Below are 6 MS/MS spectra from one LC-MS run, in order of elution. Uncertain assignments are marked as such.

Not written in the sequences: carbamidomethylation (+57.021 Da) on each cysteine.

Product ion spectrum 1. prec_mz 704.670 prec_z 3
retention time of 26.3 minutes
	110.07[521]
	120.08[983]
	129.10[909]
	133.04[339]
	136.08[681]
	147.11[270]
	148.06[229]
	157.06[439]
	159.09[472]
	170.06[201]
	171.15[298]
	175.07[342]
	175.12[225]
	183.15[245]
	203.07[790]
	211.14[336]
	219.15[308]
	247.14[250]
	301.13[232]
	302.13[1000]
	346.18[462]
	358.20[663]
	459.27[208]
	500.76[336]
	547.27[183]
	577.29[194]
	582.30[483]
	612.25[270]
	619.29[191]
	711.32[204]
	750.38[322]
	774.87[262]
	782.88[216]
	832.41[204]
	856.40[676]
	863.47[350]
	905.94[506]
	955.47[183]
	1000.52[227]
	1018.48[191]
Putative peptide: SDVVYTDWKKDKCEPLE
Assignment confidence: good, 90%
Chemical formula: C93H142N22O32S
Calculated mass: 2110.9881 Da
Bond coverage: 7 of 16
Fragment annotation:
| m/z | ion |
|---|---|
| 133.04 | immonium C(cam) |
| 136.08 | immonium Y |
| 148.06 | y1 |
| 159.09 | immonium W |
| 175.07 | a2 |
| 203.07 | b2 |
| 302.13 | b3 |
| 358.20 | y3 |
| 774.87 | y12(2+) |
| 856.40 | y13(2+) |
| 905.94 | y14(2+) |
| 955.47 | y15(2+) |
| 1018.48 | y8 |

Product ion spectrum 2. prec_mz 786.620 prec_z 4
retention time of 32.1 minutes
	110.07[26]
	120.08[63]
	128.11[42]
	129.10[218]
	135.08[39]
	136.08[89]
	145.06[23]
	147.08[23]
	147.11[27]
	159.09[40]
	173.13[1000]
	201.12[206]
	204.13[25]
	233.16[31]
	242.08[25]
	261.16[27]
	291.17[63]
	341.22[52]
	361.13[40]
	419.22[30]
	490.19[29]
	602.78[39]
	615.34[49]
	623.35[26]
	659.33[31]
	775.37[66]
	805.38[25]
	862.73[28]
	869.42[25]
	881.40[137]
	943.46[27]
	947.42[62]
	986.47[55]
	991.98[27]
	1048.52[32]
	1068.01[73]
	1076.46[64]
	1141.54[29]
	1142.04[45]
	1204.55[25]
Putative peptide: ATKTVGSDTFYSFKYEIKEGDCPVQSGK as its M+1 isotope
Assignment confidence: good, 90%
Chemical formula: C139H212N34O47S
Calculated mass: 3141.4965 Da
Bond coverage: 16 of 27
Fragment annotation:
| m/z | ion |
|---|---|
| 120.08 | immonium F |
| 129.10 | y1-H2O |
| 136.08 | immonium Y |
| 147.11 | y1 |
| 204.13 | y2 |
| 291.17 | y3 |
| 361.13 | int. GSDT |
| 419.22 | y4 |
| 602.78 | y11(2+) |
| 615.34 | y6 |
| 659.33 | y12(2+) |
| 775.37 | y7 |
| 805.38 | y14(2+) |
| 869.42 | y15(2+) |
| 881.40 | y23(3+) |
| 947.42 | y9 |
| 986.47 | y17(2+) |
| 1068.01 | y18(2+) |
| 1076.46 | y10 |
| 1141.54 | y19(2+) |
| 1142.04 | y19(2+) isotope |
| 1204.55 | y11 |

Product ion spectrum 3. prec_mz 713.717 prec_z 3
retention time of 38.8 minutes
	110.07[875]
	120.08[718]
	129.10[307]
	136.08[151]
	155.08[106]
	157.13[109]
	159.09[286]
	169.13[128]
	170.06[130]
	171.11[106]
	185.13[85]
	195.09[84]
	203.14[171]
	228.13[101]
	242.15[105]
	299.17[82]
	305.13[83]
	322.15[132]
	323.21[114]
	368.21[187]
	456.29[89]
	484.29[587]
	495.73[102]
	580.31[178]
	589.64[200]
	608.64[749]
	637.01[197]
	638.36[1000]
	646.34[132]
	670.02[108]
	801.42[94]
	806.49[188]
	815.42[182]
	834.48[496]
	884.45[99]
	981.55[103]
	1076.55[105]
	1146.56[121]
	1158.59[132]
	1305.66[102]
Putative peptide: DRLVPGPVFGSKDNFHGLAI
Assignment confidence: good, 90%
Chemical formula: C98H151N27O27
Calculated mass: 2138.1273 Da
Bond coverage: 7 of 19
Fragment annotation:
| m/z | ion |
|---|---|
| 110.07 | immonium H |
| 120.08 | immonium F |
| 155.08 | int. PG |
| 171.11 | int. GL |
| 185.13 | y2-H2O |
| 195.09 | int. HG |
| 203.14 | y2 |
| 242.15 | int. GLA |
| 368.21 | b7(2+) |
| 456.29 | a4 |
| 484.29 | b4 |
| 638.36 | b6 |
| 806.49 | a8 |
| 815.42 | b15(2+) |
| 834.48 | b8 |
| 981.55 | b9 |
| 1158.59 | y11 |
| 1305.66 | y12 |

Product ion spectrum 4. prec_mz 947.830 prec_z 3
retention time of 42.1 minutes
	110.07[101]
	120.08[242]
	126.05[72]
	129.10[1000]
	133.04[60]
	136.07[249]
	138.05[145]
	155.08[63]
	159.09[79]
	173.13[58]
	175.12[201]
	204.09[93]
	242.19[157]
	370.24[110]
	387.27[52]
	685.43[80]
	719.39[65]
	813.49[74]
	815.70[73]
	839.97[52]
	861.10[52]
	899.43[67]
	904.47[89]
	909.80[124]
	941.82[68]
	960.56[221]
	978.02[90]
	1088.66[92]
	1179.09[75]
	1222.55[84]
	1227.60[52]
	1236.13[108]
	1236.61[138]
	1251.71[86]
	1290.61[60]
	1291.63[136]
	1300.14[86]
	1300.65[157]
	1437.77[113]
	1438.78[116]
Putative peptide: IKQNCELFEQLGEYKFQNALLVR as its M+1 isotope
Assignment confidence: good, 90%
Chemical formula: C128H202N34O37S
Calculated mass: 2839.4691 Da
Bond coverage: 15 of 22
Fragment annotation:
| m/z | ion |
|---|---|
| 120.08 | immonium F |
| 133.04 | immonium C(cam) |
| 136.07 | immonium Y |
| 175.12 | y1 |
| 242.19 | b2 |
| 370.24 | b3 |
| 387.27 | y3 |
| 685.43 | y6 |
| 719.39 | y12(2+) |
| 813.49 | y7 |
| 839.97 | y14(2+) |
| 909.80 | y22(3+) |
| 941.82 | prec-NH3(3+) |
| 960.56 | y8 |
| 978.02 | y16(2+) |
| 1088.66 | y9 |
| 1179.09 | y19(2+) |
| 1227.60 | b20(2+) |
| 1236.13 | y20(2+) |
| 1251.71 | y10 |
| 1290.61 | b10 |
| 1291.63 | y21-NH3(2+) |
| 1300.14 | y21(2+) |
| 1300.65 | y21(2+) isotope |
| 1437.77 | y12 |
| 1438.78 | y12 isotope |

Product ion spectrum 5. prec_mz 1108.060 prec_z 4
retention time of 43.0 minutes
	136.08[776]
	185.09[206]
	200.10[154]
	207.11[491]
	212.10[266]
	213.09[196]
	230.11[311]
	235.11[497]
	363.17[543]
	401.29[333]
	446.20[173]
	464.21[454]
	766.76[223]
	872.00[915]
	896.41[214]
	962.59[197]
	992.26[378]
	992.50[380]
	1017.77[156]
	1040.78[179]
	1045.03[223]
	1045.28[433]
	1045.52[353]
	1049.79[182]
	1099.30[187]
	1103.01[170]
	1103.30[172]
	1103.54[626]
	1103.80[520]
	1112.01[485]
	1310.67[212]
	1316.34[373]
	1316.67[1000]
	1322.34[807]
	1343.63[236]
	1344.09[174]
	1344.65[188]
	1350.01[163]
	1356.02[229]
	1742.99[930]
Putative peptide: YAQTPANMFYIVACDNRDQRRDPPQYPVVPVHLDRII as its M+1 isotope
Assignment confidence: tentative, 55%
Other contenders: another sequence or form - tentative, 45%
Fragment annotation:
| m/z | ion |
|---|---|
| 136.08 | immonium Y |
| 185.09 | int. DP-CO |
| 200.10 | int. AQ |
| 207.11 | a2 |
| 212.10 | int. QT-H2O |
| 213.09 | int. DP |
| 230.11 | int. QT |
| 235.11 | b2 |
| 363.17 | b3 |
| 401.29 | y3 |
| 446.20 | b4-H2O |
| 464.21 | b4 |
| 766.76 | y19(3+) |
| 872.00 | y15(2+) |
| 1103.30 | prec-H2O(4+) |
| 1103.54 | prec-H2O(4+) isotope |
| 1322.34 | y33(3+) |
| 1356.02 | y34(3+) |
| 1742.99 | y15 |

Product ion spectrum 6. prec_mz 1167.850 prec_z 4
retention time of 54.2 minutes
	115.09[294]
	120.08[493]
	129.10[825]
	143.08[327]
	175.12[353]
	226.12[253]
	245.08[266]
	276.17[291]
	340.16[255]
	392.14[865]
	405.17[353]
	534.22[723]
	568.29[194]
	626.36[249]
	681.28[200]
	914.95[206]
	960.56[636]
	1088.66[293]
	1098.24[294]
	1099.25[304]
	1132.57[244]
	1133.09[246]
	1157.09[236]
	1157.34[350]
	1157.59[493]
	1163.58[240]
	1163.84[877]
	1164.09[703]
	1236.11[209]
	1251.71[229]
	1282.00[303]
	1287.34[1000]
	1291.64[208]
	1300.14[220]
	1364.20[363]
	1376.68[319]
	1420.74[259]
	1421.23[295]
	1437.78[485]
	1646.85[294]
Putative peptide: (+43.01)-VFDEFKPLVEEPQNLIKQNCELFEQLGEYKFQNALLVR
Assignment confidence: good, 90%
Chemical formula: C213H327N53O63S
Calculated mass: 4667.3734 Da
Bond coverage: 15 of 37
Fragment annotation:
| m/z | ion |
|---|---|
| 115.09 | a1 |
| 120.08 | immonium F |
| 143.08 | b1 |
| 175.12 | y1 |
| 226.12 | int. PQ |
| 245.08 | int. DE |
| 276.17 | int. FK |
| 340.16 | int. PQN |
| 392.14 | int. FDE |
| 405.17 | b3 |
| 534.22 | b4 |
| 568.29 | int. PLVEE |
| 626.36 | y10(2+) |
| 681.28 | b5 |
| 914.95 | b15(2+) |
| 960.56 | y8 |
| 1088.66 | y9 |
| 1098.24 | y27(3+) |
| 1163.58 | prec-NH3(4+) |
| 1163.84 | prec-NH3(4+) isotope |
| 1164.09 | prec-NH3(4+) 2nd isotope |
| 1236.11 | y20(2+) |
| 1251.71 | y10 |
| 1287.34 | y32(3+) |
| 1291.64 | y21-NH3(2+) |
| 1300.14 | y21(2+) |
| 1364.20 | y22(2+) |
| 1376.68 | b11 |
| 1420.74 | y23(2+) |
| 1437.78 | y12 |
| 1646.85 | y27(2+) |

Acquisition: Species: Homo sapiens. Urine ultrafiltration separating proteins (retentate, digested) from endogenous peptides (filtrate); each fractionated into pooled fractions (3-5, 6, 7-9); LC-MS/MS on Q Exactive, duplicate injections. Sample details: material: urine; clinical group: healthy; extract: protein fraction (ultrafiltration retentate, digested); fraction: fraction 7-9; method: LC-MS/MS, Q Exactive. Fragmentation by HCD.